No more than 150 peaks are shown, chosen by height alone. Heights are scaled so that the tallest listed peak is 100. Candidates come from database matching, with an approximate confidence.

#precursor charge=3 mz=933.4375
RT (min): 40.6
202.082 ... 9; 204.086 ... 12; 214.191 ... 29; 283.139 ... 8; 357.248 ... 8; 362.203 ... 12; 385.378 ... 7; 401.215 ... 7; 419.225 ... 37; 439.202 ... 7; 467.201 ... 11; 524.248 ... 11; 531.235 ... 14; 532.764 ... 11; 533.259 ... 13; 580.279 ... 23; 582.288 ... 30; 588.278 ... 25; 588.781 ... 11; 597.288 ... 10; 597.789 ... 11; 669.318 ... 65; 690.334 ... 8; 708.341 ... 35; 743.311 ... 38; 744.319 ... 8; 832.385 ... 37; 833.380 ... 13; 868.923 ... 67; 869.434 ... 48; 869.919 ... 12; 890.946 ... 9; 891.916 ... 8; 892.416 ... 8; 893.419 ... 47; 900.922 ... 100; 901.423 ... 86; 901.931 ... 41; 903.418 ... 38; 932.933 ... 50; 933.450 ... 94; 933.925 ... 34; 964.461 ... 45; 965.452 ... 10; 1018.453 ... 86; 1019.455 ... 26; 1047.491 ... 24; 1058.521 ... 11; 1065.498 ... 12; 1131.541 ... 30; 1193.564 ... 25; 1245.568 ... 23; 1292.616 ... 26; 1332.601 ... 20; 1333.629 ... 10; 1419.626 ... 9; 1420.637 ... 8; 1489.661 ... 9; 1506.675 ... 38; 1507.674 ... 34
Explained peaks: y3 = 362.203 | y4 = 419.225 | y5 = 582.288 | y6 = 669.318 | y7 = 832.385 | y8 = 903.418 | y9 = 1018.453 | y10 = 1131.541 | y11 = 1245.568 | y12 = 1332.601 | y13 = 1419.626 | y14 = 1506.675 | b2 = 202.082 | b4 = 467.201 | b5 = 580.279 | b6 = 708.341 | b8 = 893.419 | b9 = 964.461 | b10 = 1065.498 | b10^2+ = 533.259 | b11 = 1193.564 | b11^2+ = 597.288 | b12 = 1292.616 | b13^2+ = 690.334 | b17^2+ = 890.946 | y4-18 = 401.215 | y5-17^2+ = 283.139 | y14-17 = 1489.661 | b10-18 = 1047.491 | b10-18^2+ = 524.248 | b11-18^2+ = 588.278 | a4 = 439.202 | b11-18^2+ isotope = 588.781 | b11^2+ isotope = 597.789 | y9 isotope = 1019.455 | y13 isotope = 1420.637 | y14 isotope = 1507.674
Possible identities: {"SNQHLQGQATQVSSSNIDAYSYGSQK": "firm, 99%"}
Chemical formula: C116H180N36O45
Monoisotopic mass: 2797.2903 Da
Explained intensity: 55%
Bonds covered: 20 of 25
Neutral mass: 2797.291 Da
Residues the ladder does not order: S1-N2, Q3-H4, G7-Q8, S24-K26

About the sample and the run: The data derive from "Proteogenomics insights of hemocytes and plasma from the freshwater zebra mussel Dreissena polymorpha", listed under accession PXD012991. This one is from Dreissena polymorpha. Enzyme used for proteolysis: trypsin. The measurements were made on Q Exactive.